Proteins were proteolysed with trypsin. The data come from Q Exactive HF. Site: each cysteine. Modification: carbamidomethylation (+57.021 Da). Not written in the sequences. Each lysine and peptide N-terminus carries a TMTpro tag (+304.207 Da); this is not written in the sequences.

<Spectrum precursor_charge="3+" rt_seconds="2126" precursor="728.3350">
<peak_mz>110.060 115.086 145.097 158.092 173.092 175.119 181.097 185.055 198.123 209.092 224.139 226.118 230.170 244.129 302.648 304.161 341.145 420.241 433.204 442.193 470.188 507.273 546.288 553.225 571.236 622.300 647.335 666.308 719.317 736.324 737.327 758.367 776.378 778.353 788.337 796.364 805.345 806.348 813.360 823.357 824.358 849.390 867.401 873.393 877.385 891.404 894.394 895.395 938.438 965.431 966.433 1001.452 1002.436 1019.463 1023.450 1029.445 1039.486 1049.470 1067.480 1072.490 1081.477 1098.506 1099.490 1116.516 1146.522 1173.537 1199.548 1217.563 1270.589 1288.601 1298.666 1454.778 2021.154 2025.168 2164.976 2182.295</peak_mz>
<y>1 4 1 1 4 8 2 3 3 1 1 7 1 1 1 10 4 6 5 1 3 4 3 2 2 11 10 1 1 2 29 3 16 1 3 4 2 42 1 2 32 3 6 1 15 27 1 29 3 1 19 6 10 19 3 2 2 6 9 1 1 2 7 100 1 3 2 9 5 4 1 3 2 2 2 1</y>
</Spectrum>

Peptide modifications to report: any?
No, none to report.

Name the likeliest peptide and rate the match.
DSDDSAATPQDETIEER
Confidence: 0.99

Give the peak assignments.
internal-AT-CO 145.097, y1-NH3 158.092, internal-AT 173.092, y1 175.119, internal-PQ-CO 198.123, internal-PQ 226.118, internal-AAT 244.129, y2 304.161, internal-PQD 341.145, b1 420.241, y3 433.204, internal-TPQD 442.193, internal-PQDE 470.188, b2 507.273, y4 546.288, internal-PQDET 571.236, b3 622.300, y5 647.335, b4-H2O 719.317, b4 737.327, y6-H2O 758.367, y6 776.378, a5 796.364, b5-H2O 806.348, b5 824.358, a6 867.401, y7-H2O 873.393, b6-H2O 877.385, y7 891.404, b6 895.395, a7 938.438, b7 966.433, y8-H2O 1001.452, y8-NH3 1002.436, y8 1019.463, a8 1039.486, b8-H2O 1049.470, b8 1067.480, y9-H2O 1098.506, y9-NH3 1099.490, y9 1116.516, b9-H2O 1146.522, y10-H2O 1199.548, y10 1217.563, y11-H2O 1270.589, y11 1288.601

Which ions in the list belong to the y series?
y1, y2, y3, y4, y5, y6, y7, y8, y9, y10 and y11.